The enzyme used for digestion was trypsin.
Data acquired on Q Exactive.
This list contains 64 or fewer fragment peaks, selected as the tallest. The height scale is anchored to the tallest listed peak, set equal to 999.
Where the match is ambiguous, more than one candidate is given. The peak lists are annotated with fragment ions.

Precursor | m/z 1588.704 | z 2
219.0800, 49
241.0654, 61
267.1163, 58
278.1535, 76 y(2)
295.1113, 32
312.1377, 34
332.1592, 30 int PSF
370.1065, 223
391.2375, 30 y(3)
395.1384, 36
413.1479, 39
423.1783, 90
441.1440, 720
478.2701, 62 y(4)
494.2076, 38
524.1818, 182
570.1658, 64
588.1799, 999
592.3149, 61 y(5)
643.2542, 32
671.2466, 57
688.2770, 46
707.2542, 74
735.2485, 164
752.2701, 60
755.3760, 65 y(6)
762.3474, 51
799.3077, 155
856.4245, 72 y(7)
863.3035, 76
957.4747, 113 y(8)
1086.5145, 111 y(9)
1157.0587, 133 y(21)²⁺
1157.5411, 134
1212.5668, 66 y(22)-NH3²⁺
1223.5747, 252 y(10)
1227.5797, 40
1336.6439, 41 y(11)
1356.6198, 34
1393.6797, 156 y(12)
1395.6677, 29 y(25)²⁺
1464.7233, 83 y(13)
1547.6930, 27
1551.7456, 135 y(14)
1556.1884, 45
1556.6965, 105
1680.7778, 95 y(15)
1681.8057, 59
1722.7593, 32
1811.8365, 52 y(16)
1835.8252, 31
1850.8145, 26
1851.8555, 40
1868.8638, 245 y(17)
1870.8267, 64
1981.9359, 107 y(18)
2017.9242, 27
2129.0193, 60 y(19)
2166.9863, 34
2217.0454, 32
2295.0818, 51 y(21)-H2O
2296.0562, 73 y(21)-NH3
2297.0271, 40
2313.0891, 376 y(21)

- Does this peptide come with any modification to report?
  Yes. Present: carbamidomethylation on C1.

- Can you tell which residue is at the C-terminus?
  K, that is, lysine.

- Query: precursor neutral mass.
  First m/z − 1.00728, then × 2: 3175.393 Da.

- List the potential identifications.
  * C(+57.02)PEAMFQPSFLGMESAGIHETTYNSIMK, 90%

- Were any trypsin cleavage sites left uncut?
  No missed sites.